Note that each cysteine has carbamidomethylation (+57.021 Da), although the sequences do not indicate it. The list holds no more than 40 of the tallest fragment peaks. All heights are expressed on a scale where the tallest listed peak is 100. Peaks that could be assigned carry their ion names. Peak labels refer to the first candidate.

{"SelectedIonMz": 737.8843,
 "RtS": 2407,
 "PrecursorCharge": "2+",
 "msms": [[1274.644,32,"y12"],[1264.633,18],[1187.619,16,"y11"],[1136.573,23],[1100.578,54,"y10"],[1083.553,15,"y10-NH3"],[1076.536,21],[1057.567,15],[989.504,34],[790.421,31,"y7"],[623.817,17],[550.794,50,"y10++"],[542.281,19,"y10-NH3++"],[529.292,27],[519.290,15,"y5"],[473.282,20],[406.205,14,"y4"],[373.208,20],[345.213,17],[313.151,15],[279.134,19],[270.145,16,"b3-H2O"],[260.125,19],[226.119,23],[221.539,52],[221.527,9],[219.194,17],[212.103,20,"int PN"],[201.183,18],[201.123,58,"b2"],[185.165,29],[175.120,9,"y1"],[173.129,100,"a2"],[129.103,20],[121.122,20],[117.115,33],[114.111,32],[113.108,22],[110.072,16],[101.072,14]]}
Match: SISSPNVNR[Deamidated]LSGSR (0.55); else SISSPNVN[Deamidated]RLSGSR (0.30); else SISSPN[Deamidated]VNRLSGSR (0.15)
Source protein: Kinesin-like protein KIF13B (KIF13B, Q9NQT8)
Residues: 1379-1392
Protein's organism: Homo sapiens

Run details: Material from Homo sapiens was analysed. Sample conditions: material: kidney tissue; method: LC-MS/MS, Q Exactive HF. The proteins were cleaved with trypsin. Fragmentation was done with HCD.